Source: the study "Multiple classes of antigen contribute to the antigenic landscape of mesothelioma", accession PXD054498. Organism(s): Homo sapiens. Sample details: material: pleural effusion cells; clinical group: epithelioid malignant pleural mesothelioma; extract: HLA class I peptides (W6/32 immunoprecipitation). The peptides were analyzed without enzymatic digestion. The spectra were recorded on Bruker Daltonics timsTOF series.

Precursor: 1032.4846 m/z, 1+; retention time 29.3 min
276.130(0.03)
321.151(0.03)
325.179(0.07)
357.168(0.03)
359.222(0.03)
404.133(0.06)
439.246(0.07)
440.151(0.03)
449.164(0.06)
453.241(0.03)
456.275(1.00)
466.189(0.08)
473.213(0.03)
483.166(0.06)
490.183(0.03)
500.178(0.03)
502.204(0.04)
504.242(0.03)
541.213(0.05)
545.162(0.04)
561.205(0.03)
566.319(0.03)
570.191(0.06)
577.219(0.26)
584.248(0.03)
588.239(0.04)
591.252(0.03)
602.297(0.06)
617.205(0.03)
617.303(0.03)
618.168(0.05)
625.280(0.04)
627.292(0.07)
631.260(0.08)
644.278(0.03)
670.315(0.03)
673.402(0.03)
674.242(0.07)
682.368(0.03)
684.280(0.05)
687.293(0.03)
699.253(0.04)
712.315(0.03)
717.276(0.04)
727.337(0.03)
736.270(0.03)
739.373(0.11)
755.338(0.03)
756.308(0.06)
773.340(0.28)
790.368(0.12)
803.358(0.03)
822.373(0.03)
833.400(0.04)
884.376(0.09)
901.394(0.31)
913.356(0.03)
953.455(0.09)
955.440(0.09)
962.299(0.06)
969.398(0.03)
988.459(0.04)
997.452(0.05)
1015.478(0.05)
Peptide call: FEDGQPVQL
Est. probability: 99%
Modified residues: none
Formula: C46H69N11O16
Monoisotopic mass: 1031.4924 Da
Mass error: -14.6 ppm
Matched intensity: 51%
Bond coverage: 5 of 8
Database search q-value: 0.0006
Organism: Homo sapiens
Observed mass: 1031.477 Da
Residues the ladder does not order: F1-G4
Peak identities: 359.222 y3; 456.275 y4; 449.164 b4; 577.219 b5; 773.340 b7; 901.394 b8; 439.246 y4-NH3; 755.338 b7-H2O; 756.308 b7-NH3; 884.376 b8-NH3; 1015.478 p-NH3; 325.179 internal QPV; 453.241 internal QPVQ